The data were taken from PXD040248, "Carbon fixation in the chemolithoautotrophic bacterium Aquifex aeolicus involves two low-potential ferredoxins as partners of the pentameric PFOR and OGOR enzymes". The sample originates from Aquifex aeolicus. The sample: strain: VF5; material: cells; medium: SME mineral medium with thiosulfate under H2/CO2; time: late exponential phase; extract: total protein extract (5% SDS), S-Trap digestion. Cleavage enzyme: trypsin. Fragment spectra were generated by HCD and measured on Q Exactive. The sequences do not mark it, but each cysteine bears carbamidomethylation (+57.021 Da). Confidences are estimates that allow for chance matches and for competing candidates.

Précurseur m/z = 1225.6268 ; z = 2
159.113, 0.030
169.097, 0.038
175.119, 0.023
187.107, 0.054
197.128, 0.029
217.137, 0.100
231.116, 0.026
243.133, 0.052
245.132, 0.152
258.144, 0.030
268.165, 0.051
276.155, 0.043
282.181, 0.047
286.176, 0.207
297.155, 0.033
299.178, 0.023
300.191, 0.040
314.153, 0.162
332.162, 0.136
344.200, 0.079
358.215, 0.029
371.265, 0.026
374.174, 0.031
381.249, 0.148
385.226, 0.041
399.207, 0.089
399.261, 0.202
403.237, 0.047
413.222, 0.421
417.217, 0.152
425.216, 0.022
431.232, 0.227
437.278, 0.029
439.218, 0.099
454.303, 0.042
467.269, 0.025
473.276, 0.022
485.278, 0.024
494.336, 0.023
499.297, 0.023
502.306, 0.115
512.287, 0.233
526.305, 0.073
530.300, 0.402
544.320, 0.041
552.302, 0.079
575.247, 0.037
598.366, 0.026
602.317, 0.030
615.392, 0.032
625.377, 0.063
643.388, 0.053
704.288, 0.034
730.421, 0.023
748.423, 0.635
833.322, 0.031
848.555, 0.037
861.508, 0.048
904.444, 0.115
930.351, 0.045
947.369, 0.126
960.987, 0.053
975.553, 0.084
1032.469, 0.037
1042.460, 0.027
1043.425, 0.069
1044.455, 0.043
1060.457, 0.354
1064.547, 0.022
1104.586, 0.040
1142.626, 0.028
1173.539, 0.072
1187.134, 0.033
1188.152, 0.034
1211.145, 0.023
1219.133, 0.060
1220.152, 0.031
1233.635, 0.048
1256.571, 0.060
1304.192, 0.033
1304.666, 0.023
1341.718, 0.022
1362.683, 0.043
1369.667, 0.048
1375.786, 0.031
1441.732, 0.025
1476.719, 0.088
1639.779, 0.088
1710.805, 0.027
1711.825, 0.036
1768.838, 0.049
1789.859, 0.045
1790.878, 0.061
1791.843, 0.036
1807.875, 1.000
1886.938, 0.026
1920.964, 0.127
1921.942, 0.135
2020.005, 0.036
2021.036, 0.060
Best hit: MISVVIPAYNEEENIPVLYEK
Assignment confidence: 0.99
Error: -2.5 ppm
Matched intensity: 69%
Cleavages seen: 17 of 20
Protein's organism: Aquifex aeolicus
Observed mass: 2449.239 Da
Residues the ladder does not order: M1-I2, P16-V17, E20-K21
Matched peaks:
159.113: internal-SV-CO
169.097: internal-PA
187.107: internal-SV
197.128: internal-PV
217.137: a2+
245.132: b2+
258.144: y2-H2O+
268.165: internal-SVV-H2O
276.155: y2+
282.181: internal-IPA
286.176: internal-SVV
300.191: internal-ISV
314.153: b3-H2O+
332.162: b3+
381.249: internal-VIPA
399.261: internal-ISVV
403.237: a4+
413.222: b4-H2O+
431.232: b4+
439.218: y3+
473.276: internal-PVLY
502.306: a5+
512.287: b5-H2O+
530.300: b5+
552.302: y4+
575.247: internal-PAYNE
602.317: internal-PVLYE
615.392: a6+
625.377: b6-H2O+
643.388: b6+
704.288: internal-PAYNEE
730.421: y6-H2O+
748.423: y6+
861.508: y7+
904.444: y15++
960.987: y16++
975.553: y8+
1104.586: y9+
1233.635: y10+
1362.683: y11+
1476.719: y12+
1639.779: y13+
1710.805: y14+
1789.859: y15-H2O+
1807.875: y15+
1920.964: y16+
2020.005: y17+